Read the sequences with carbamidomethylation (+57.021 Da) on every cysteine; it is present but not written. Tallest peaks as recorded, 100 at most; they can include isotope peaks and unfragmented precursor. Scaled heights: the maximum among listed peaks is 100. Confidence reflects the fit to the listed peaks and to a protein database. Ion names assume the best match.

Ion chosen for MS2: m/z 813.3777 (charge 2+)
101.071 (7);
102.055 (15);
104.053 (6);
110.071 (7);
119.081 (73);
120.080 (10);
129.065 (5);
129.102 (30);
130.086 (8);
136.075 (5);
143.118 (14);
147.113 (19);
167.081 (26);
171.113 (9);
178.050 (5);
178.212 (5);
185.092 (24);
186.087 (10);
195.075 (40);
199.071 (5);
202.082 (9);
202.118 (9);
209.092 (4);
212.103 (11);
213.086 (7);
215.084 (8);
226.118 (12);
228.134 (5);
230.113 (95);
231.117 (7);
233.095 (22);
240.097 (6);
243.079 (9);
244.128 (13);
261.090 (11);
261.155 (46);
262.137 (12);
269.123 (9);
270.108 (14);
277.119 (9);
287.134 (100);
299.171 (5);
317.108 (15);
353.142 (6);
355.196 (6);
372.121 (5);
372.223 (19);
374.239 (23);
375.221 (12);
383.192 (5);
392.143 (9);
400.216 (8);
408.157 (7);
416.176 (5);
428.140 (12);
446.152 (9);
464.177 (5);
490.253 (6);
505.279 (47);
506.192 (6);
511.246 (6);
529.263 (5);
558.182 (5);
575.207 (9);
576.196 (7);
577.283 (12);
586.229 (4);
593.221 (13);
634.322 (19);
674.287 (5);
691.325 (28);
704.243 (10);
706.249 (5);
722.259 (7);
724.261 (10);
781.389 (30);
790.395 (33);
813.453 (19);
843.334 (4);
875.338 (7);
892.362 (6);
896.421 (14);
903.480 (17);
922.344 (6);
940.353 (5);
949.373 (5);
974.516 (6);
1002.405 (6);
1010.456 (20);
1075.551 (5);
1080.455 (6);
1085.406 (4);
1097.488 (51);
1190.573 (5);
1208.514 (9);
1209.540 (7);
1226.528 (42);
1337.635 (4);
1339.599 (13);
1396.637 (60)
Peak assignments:
147.113,y(1)
261.155,y(2)
374.239,y(3)
1010.456,y(8)
1396.637,y(11)
230.113,b(2)
892.362,b(7)
129.102,y(1)-H2O
130.086,y(1)-NH3
244.128,y(2)-NH3
212.103,b(2)-H2O
213.086,b(2)-NH3
875.338,b(7)-NH3
202.118,a(2)
101.071,immonium Q
102.055,immonium E
104.053,immonium M
231.117,b(2) M+1
Suggested sequence: TQEKEEM[Oxidation]MQTLNK
Match confidence: very likely, 85%
Also possible: TQEKEEMM[Oxidation]QTLNK (long shot, 10%)
These differ only in where the modification sits.
Mods: oxidation on M7
Elemental formula: C65H112N18O26S2
Cleavages seen: 6 of 12
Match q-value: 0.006
Neutral mass: 1624.741 Da
Stretches of unproven order: T1-Q2, E3-E5, E6-M7, M8-T10

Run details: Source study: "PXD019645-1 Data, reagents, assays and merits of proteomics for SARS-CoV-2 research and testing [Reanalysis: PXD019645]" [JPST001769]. Peptides were produced with trypsin as the protease. Which instrument? Orbitrap Fusion Lumos.